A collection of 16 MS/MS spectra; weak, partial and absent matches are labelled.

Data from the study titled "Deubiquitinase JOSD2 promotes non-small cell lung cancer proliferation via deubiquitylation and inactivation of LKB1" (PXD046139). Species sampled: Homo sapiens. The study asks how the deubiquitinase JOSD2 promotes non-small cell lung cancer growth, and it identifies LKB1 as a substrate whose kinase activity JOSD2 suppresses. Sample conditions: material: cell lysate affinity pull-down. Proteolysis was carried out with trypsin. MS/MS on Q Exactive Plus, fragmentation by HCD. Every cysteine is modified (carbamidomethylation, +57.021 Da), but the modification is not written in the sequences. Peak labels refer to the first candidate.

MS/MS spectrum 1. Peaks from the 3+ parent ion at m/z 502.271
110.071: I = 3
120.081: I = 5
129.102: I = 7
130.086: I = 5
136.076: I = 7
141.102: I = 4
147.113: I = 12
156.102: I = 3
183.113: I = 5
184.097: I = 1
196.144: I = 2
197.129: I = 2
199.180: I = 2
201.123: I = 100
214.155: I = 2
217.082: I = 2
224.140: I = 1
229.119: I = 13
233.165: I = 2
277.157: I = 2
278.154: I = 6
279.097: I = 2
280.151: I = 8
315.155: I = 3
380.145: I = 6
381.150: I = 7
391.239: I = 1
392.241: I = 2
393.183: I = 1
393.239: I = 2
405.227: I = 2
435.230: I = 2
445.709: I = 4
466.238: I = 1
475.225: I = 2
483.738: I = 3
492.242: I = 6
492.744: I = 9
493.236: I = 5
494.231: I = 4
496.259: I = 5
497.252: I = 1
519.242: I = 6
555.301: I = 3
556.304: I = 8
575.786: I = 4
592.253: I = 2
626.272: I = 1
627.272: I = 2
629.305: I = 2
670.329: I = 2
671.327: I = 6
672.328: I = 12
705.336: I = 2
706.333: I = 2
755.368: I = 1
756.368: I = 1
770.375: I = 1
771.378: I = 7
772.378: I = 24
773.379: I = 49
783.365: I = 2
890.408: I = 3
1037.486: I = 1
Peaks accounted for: 110.071 = imm H; 120.081 = imm F; 214.155 = a2; 224.140 = b2-H2O; 315.155 = y5^2; 445.709 = y8^2; 492.242 = y4; 496.259 = precursor-H2O^3; 519.242 = y9^2; 575.786 = y10^2; 629.305 = y5; 890.408 = y8; 1037.486 = y9
Top hit: QLILFGGFHESTR
Certainty: probable
Mods: none
Share of listed intensity explained: 11%
Organism: Homo sapiens

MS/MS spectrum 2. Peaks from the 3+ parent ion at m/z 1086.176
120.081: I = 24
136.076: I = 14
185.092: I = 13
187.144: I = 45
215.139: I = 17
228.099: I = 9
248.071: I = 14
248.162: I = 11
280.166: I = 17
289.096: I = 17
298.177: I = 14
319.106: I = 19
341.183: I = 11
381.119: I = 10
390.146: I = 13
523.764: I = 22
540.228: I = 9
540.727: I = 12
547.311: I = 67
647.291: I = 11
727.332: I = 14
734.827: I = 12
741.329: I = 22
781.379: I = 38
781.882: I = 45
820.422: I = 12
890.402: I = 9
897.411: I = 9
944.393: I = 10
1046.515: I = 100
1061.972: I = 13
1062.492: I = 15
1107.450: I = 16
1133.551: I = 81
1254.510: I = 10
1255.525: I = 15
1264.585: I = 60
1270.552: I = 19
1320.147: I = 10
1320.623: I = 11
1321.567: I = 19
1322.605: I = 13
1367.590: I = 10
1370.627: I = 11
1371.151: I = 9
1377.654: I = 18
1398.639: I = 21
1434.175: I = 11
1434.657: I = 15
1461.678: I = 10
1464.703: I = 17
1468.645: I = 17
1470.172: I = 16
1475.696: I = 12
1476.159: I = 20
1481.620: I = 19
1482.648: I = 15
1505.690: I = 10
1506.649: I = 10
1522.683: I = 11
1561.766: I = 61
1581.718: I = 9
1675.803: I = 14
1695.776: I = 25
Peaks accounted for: 120.081 = imm F; 136.076 = imm Y; 185.092 = int. PS; 187.144 = a2; 215.139 = b2; 248.162 = y2; 280.166 = int. PSL-H2O; 289.096 = int. ACG; 298.177 = int. PSL; 341.183 = int. PDK; 523.764 = y9^2; 547.311 = y5; 734.827 = b13^2; 781.379 = y14^2; 781.882 = y14^2 iso1; 820.422 = y7; 1046.515 = y9; 1062.492 = b19^2; 1133.551 = y10; 1264.585 = y11; 1321.567 = b12; 1377.654 = y12; 1464.703 = y13; 1468.645 = b13; 1561.766 = y14; 1581.718 = b14; 1675.803 = y15; 1695.776 = b15
Top hit: TLPDKGEEACGYFLNPSLMSPECLPTTTK
Certainty: probable
Mods: only the fixed ones
Share of listed intensity explained: 64%
Organism: Homo sapiens

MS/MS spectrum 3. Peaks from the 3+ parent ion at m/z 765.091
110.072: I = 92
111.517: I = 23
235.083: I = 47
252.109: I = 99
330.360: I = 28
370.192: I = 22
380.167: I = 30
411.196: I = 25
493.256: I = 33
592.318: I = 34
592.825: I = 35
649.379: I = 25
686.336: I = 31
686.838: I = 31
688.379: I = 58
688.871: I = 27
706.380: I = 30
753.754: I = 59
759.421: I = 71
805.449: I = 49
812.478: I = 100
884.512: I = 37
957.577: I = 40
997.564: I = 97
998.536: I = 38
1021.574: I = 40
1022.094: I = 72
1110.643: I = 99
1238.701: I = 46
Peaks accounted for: 110.072 = imm H; 235.083 = b2-NH3; 252.109 = b2; 380.167 = b3; 493.256 = b4; 592.318 = b10^2; 592.825 = b10^2 iso1; 688.379 = y11^2; 759.421 = precursor-NH3^3; 812.478 = y6; 997.564 = y8; 1021.574 = y17^2; 1110.643 = y9; 1238.701 = y10
Top hit: NHQLNVVIHQLNAPLWQIR
Certainty: probable
Mods: none
Share of listed intensity explained: 62%
Organism: Homo sapiens

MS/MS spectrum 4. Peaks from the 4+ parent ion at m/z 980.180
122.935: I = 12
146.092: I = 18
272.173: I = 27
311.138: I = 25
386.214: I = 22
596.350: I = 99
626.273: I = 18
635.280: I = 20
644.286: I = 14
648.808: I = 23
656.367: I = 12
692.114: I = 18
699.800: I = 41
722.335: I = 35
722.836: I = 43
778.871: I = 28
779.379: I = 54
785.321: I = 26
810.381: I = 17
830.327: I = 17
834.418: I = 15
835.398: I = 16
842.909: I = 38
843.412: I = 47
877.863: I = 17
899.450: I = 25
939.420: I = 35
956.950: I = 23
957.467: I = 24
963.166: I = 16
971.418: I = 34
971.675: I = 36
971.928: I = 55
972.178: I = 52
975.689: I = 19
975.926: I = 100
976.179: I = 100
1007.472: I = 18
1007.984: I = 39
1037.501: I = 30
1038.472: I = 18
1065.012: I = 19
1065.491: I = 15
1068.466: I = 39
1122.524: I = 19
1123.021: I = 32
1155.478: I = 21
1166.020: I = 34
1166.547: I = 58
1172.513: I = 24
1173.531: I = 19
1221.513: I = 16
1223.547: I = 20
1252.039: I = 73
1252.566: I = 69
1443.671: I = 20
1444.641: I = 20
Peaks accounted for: 272.173 = y2; 311.138 = b3-NH3; 386.214 = y3; 596.350 = y5; 635.280 = b11-NH3^2; 648.808 = y11^2; 699.800 = b12-NH3^2; 722.335 = y12^2; 722.836 = y12^2 iso1; 778.871 = y13^2; 785.321 = b14-H2O^2; 810.381 = b7-NH3; 842.909 = y14^2; 843.412 = y14^2 iso1; 899.450 = y15^2; 939.420 = b8-NH3; 956.950 = y16^2; 975.689 = precursor-H2O^4; 975.926 = precursor-NH3^4; 976.179 = precursor-NH3^4 iso1; 1007.472 = y17^2; 1037.501 = y9; 1065.012 = y18^2; 1068.466 = b9-NH3; 1122.524 = y19^2; 1123.021 = y19^2 iso1; 1155.478 = b10-NH3; 1166.020 = y20^2; 1172.513 = b10; 1223.547 = y21^2; 1252.039 = y22^2; 1443.671 = y12
Top hit: QQAVREDEESNEGDSDDTDLQIFCVSCGHPINPR
Certainty: confident
Mods: only the fixed ones
Share of listed intensity explained: 63%
Organism: Homo sapiens

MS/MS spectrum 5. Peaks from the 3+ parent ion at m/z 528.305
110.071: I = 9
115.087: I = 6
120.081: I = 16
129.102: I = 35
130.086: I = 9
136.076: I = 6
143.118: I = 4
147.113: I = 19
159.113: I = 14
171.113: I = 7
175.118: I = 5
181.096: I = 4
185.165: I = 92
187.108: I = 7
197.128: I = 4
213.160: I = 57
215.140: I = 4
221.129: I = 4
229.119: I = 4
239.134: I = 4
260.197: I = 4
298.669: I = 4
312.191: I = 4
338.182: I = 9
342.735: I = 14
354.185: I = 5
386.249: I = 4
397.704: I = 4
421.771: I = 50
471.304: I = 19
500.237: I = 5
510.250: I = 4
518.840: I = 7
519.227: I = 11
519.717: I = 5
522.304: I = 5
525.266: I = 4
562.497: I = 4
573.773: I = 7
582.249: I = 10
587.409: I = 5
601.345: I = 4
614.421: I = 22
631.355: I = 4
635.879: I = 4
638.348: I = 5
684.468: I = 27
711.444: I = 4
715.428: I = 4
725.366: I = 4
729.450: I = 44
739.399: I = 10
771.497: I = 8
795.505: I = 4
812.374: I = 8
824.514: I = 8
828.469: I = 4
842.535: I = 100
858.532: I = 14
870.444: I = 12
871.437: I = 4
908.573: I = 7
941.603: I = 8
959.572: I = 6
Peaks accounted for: 110.071 = imm H; 120.081 = imm F; 129.102 = y1-H2O; 130.086 = y1-NH3; 147.113 = y1; 260.197 = y2; 342.735 = y6^2; 354.185 = b6-H2O^2; 386.249 = y7^2; 397.704 = b7-H2O^2; 510.250 = b4-NH3; 522.304 = precursor-H2O^3; 587.409 = y5; 684.468 = y6; 725.366 = b6; 771.497 = y7; 858.532 = y8; 959.572 = y9
Top hit: KHNFPTSSPTLLIK
Certainty: confident
Mods: none
Share of listed intensity explained: 24%

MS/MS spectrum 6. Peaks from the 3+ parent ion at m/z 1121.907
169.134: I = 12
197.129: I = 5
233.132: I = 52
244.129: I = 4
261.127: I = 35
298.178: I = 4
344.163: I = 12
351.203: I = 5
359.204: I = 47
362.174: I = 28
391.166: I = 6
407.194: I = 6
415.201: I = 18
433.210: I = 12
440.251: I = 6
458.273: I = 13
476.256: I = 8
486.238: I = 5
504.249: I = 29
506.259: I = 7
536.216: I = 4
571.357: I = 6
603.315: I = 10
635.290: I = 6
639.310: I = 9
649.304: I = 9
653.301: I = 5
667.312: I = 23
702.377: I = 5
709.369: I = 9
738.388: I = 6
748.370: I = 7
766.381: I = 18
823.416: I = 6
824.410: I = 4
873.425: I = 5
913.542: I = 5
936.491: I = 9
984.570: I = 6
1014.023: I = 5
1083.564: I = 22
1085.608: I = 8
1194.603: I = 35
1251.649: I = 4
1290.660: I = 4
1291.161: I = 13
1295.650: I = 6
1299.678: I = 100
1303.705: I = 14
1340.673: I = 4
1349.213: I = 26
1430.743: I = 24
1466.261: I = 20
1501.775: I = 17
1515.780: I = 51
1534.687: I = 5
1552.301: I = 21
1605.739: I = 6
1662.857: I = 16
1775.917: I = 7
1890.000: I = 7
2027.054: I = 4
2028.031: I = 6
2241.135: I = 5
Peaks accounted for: 197.129 = b2-CH4SO; 233.132 = a2; 244.129 = int. TAA; 261.127 = b2; 298.178 = b3-CH4SO; 344.163 = b3-H2O; 359.204 = y3; 362.174 = b3; 391.166 = int. SMTA; 407.194 = int. TAAY; 415.201 = b4-H2O; 433.210 = b4; 440.251 = b5-CH4SO; 458.273 = y4; 476.256 = a5; 486.238 = b5-H2O; 504.249 = b5; 571.357 = y5; 603.315 = b6-CH4SO; 649.304 = b6-H2O; 667.312 = b6; 709.369 = int. PLPTYH; 738.388 = a7; 748.370 = b7-H2O; 766.381 = b7; 823.416 = y15-NH3^2; 913.542 = y8; 936.491 = y17-H2O^2; 1014.023 = y18^2; 1194.603 = y21^2; 1290.660 = y23-H2O^2; 1291.161 = y23-NH3^2; 1299.678 = y23^2; 1303.705 = y12; 1349.213 = y24^2; 1430.743 = y25^2; 1466.261 = y26^2; 1501.775 = y27^2; 1515.780 = y14; 1552.301 = y28^2; 1662.857 = y15; 1775.917 = y16; 1890.000 = y17; 2027.054 = y18
Top hit: M(+15.99)ITAAYVPLPTYHNLFPDSMTATQLLVPSR
Certainty: confident
Mods: oxidation on M1
Share of listed intensity explained: 85%
Organism: Homo sapiens

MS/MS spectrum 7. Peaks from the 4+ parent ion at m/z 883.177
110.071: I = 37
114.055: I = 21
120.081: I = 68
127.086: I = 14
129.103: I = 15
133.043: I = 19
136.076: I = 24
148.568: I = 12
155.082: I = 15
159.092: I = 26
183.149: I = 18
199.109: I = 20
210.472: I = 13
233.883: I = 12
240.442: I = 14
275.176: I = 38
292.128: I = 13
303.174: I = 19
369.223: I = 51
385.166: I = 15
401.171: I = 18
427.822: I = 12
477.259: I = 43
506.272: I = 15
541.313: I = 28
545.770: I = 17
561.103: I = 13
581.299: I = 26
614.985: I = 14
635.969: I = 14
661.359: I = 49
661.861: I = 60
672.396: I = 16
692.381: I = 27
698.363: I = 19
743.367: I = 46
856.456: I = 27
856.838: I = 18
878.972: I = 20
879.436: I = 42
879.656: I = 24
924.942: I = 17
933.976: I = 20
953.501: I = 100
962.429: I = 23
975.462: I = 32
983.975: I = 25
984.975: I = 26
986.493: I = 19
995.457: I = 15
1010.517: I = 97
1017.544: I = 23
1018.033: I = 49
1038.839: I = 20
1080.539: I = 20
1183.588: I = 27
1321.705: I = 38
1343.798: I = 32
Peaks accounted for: 110.071 = imm H; 114.055 = b1; 120.081 = imm F; 159.092 = imm W; 369.223 = y3; 477.259 = y9^2; 541.313 = y5; 661.359 = y13^2; 661.861 = y13^2 iso1; 743.367 = y7; 856.456 = y8; 953.501 = y9; 1010.517 = y10; 1321.705 = y13
Top hit: (+42.01)-AEPTSDFETPIGWHASPELTPTLGPLSDTAPPR
Certainty: probable
Mods: acetylation on the N-terminus
Share of listed intensity explained: 43%
Organism: Homo sapiens

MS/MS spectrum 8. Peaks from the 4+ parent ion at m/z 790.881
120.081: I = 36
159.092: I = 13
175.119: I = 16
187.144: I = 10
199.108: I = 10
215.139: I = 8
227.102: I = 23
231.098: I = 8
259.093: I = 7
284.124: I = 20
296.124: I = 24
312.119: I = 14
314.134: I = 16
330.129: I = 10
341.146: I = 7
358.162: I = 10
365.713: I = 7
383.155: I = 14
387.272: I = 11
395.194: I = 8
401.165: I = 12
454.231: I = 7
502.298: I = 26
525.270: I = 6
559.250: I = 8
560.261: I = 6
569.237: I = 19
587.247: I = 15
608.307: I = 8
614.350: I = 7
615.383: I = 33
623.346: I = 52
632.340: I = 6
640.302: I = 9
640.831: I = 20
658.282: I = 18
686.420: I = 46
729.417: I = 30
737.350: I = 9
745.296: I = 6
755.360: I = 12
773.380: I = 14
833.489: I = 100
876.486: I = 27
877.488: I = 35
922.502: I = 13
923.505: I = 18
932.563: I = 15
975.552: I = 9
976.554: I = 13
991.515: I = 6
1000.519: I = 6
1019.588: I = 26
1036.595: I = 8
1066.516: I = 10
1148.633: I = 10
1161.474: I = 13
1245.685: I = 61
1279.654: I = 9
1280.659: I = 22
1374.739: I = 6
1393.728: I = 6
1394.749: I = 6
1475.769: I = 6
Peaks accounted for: 120.081 = imm F; 159.092 = imm W; 175.119 = y1; 199.108 = int. EP-CO; 227.102 = int. EP; 231.098 = a2; 259.093 = b2; 284.124 = int. PAD; 296.124 = int. PES-H2O; 312.119 = b3-H2O; 314.134 = int. PES; 330.129 = b3; 341.146 = int. PADG; 383.155 = b4-H2O; 387.272 = y3; 401.165 = b4; 454.231 = int. PADGL; 502.298 = y4; 525.270 = int. PADGLA; 559.250 = a5; 569.237 = b5-H2O; 587.247 = b5; 615.383 = y5; 623.346 = y11^2; 658.282 = b6; 686.420 = y6; 833.489 = y7; 932.563 = y8; 991.515 = y19-H2O^2; 1000.519 = y19^2; 1019.588 = y9; 1148.633 = y10; 1161.474 = b12; 1245.685 = y11; 1374.739 = y12; 1475.769 = y13
Top hit: EEAAWASSSAGNPADGLATEPESVFALDVLR
Certainty: confident
Mods: none
Share of listed intensity explained: 68%
Organism: Homo sapiens

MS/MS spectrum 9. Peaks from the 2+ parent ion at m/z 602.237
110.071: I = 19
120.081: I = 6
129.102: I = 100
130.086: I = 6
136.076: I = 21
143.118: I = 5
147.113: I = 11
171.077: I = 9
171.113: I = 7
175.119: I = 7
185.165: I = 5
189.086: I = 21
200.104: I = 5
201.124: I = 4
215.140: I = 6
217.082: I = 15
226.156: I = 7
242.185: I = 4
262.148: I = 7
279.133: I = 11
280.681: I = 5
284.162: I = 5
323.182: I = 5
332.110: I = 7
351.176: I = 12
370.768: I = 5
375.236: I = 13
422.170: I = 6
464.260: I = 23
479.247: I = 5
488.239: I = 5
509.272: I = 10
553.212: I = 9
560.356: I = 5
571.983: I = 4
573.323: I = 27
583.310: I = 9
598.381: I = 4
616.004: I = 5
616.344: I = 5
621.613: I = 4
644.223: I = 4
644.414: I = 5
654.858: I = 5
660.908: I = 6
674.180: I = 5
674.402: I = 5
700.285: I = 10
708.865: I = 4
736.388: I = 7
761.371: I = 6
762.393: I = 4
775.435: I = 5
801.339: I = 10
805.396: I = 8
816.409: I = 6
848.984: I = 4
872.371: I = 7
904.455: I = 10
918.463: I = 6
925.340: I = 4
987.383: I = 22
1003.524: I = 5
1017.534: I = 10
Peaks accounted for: 120.081 = imm F; 129.102 = y1-H2O; 130.086 = y1-NH3; 147.113 = y1; 189.086 = a2; 217.082 = b2; 332.110 = b3; 422.170 = y3; 553.212 = y4; 700.285 = y5; 801.339 = y6; 872.371 = y7; 987.383 = y8
Top hit: SEDATFMCDK
Certainty: confident
Mods: only the fixed ones
Share of listed intensity explained: 38%
Organism: Homo sapiens

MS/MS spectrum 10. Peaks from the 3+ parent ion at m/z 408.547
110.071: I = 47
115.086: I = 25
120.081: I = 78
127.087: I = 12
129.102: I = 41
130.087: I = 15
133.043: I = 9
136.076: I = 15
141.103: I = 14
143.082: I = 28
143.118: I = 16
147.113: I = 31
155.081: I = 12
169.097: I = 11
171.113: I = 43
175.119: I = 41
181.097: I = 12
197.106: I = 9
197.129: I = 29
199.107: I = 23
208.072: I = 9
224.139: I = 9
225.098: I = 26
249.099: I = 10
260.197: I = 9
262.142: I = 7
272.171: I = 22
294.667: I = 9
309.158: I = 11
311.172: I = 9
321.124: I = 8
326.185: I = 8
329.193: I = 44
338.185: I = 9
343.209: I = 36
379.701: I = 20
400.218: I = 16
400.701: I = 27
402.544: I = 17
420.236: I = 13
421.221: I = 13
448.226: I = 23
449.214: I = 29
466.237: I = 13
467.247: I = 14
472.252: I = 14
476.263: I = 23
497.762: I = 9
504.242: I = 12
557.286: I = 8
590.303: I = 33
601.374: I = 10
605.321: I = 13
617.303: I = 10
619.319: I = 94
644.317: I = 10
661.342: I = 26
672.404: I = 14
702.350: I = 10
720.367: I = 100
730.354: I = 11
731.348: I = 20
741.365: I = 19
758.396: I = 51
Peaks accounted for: 110.071 = imm H; 120.081 = imm F; 127.087 = int. GP-CO; 141.103 = int. PA-CO; 155.081 = int. GP; 169.097 = int. PA; 175.119 = y1; 224.139 = b2-H2O; 225.098 = int. SH; 272.171 = y2; 309.158 = b6-NH3^2; 311.172 = b3-H2O; 329.193 = y3; 338.185 = int. LSH; 379.701 = y7^2; 402.544 = precursor-H2O^3; 448.226 = b8^2; 449.214 = b4-NH3; 466.237 = b4; 476.263 = y4; 590.303 = y5; 617.303 = b6-NH3; 644.317 = y6-NH3; 661.342 = y6; 731.348 = b7-NH3; 741.365 = y7-NH3; 758.396 = y7
Top hit: QLSHPANFGPR
Certainty: confident
Mods: none
Share of listed intensity explained: 45%
Organism: Homo sapiens

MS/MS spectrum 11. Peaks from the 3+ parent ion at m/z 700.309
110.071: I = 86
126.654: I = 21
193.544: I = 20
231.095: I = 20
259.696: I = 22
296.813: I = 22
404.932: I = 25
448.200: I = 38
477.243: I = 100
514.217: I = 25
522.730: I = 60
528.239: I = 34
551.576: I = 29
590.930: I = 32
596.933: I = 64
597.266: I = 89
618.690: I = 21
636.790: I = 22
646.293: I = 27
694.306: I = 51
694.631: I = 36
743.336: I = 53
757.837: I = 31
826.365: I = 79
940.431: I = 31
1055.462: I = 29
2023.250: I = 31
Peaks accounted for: 110.071 = imm H; 448.200 = b3; 477.243 = y5; 514.217 = y9-NH3^2; 522.730 = y9^2; 528.239 = b8^2; 596.933 = y15^3; 597.266 = y6-NH3; 636.790 = y11^2; 694.306 = precursor-H2O^3; 694.631 = precursor-NH3^3; 743.336 = y7; 757.837 = y13^2; 826.365 = y14^2; 940.431 = b7; 1055.462 = b8
Top hit: YFHHNQLDWDEHSSAGR
Certainty: probable
Mods: none
Share of listed intensity explained: 75%
Organism: Homo sapiens

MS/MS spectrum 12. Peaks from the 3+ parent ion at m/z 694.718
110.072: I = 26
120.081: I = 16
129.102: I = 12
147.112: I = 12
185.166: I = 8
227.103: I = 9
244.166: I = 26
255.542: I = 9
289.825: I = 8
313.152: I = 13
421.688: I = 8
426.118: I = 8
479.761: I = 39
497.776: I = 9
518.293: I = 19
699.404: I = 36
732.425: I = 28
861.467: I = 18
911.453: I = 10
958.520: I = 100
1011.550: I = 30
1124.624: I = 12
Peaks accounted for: 227.103 = int. PE; 313.152 = int. PTN; 479.761 = y8^2; 518.293 = y4; 699.404 = b7; 732.425 = y6; 861.467 = y7; 958.520 = y8; 1011.550 = b10; 1124.624 = b11
Top hit: GKGLTEIPTNLPETITEIR
Certainty: probable
Mods: none
Share of listed intensity explained: 67%
Organism: Homo sapiens

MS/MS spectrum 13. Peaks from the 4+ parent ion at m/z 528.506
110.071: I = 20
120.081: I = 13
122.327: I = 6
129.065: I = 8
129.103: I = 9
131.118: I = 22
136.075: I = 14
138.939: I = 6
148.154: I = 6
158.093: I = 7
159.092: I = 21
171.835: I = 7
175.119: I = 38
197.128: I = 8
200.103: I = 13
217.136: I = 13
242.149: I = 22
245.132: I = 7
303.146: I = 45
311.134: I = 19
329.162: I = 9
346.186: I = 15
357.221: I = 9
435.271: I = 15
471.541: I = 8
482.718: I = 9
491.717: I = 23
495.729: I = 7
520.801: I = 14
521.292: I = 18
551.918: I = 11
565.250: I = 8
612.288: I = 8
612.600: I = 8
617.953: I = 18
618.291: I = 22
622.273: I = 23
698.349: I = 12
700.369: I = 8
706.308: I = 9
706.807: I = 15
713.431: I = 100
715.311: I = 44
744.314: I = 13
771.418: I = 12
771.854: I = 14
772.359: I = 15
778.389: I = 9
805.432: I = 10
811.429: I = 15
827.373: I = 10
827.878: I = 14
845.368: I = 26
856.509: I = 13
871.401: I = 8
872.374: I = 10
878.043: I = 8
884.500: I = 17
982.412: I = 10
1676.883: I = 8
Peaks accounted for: 110.071 = imm H; 120.081 = imm F; 158.093 = y1-NH3; 159.092 = imm W; 175.119 = y1; 242.149 = b2; 491.717 = y8^2; 565.250 = y9^2; 622.273 = y10^2; 706.308 = y11-H2O^2; 715.311 = y11^2; 744.314 = y6; 771.854 = y12^2; 772.359 = y12^2 iso1; 827.878 = b14-NH3^2; 845.368 = y7; 871.401 = y14^2
Top hit: LQQAQLWNFHTGSCQHR
Certainty: confident
Mods: only the fixed ones
Share of listed intensity explained: 34%
Organism: Homo sapiens

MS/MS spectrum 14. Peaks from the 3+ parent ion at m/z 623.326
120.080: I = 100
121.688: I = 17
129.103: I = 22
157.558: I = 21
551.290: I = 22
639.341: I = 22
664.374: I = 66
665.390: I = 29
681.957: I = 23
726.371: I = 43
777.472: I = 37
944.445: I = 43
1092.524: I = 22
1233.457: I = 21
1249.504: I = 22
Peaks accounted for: 120.080 = imm F; 129.103 = y1-H2O; 551.290 = b6; 639.341 = y5; 664.374 = b7; 726.371 = y6; 777.472 = b8; 944.445 = y8
Top hit: ISGHVGIIFSMSYLESK
Certainty: probable
Mods: none
Share of listed intensity explained: 70%
Organism: Homo sapiens

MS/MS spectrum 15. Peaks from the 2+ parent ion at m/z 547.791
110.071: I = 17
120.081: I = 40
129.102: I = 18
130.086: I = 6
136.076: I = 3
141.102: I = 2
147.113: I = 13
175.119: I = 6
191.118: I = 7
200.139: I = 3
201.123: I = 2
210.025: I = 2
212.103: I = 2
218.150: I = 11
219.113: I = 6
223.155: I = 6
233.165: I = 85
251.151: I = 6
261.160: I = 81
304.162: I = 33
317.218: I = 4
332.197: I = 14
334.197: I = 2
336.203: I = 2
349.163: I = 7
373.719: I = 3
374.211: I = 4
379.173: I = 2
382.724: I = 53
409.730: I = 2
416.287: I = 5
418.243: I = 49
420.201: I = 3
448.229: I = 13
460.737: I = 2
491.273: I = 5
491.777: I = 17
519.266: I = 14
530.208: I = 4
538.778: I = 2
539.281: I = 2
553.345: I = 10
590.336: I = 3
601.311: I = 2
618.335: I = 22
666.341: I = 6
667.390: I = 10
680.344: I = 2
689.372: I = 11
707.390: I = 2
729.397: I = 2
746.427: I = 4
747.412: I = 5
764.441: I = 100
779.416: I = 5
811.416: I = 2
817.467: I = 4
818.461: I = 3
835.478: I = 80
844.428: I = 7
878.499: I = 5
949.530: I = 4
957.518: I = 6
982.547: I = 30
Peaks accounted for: 110.071 = imm H; 120.081 = imm F; 129.102 = y1-H2O; 130.086 = y1-NH3; 147.113 = y1; 223.155 = a2; 251.151 = b2; 538.778 = precursor-H2O^2; 539.281 = precursor-NH3^2; 729.397 = y6; 811.416 = b7; 844.428 = y7; 957.518 = y8
Top hit: HLDLFQGHK
Certainty: likely

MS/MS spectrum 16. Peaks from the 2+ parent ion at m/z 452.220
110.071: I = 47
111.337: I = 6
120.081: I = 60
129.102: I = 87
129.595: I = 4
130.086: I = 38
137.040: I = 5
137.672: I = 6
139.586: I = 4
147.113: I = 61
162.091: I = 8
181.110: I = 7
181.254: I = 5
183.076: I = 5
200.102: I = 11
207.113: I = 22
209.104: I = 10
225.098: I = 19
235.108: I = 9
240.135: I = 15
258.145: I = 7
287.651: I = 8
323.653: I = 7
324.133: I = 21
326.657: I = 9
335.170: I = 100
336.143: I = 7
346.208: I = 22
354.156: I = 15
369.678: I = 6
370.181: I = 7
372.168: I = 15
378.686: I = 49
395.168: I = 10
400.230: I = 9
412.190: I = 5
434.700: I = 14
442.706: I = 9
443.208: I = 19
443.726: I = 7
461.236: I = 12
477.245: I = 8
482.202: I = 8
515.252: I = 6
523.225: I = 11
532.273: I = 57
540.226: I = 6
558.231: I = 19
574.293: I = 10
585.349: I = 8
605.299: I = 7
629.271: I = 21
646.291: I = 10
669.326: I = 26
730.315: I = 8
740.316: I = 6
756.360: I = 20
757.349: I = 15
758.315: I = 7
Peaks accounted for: 110.071 = imm H; 120.081 = imm F; 129.102 = y1-H2O; 130.086 = y1-NH3; 147.113 = y1; 181.110 = int. HA-CO; 200.102 = int. AQ; 207.113 = a2; 209.104 = int. HA; 225.098 = int. SH; 235.108 = b2; 258.145 = y2-NH3; 324.133 = int. HAD; 326.657 = y6-NH3^2; 335.170 = y6^2; 346.208 = y3; 354.156 = b3-H2O; 369.678 = y7-H2O^2; 372.168 = b3; 378.686 = y7^2; 395.168 = int. HADA; 443.208 = b4; 461.236 = y4; 515.252 = y5-NH3; 532.273 = y5; 540.226 = b5-H2O; 558.231 = b5; 629.271 = b6; 669.326 = y6; 756.360 = y7
Top hit: FSHADAQK
Certainty: confident
Mods: none
Share of listed intensity explained: 78%
Organism: Homo sapiens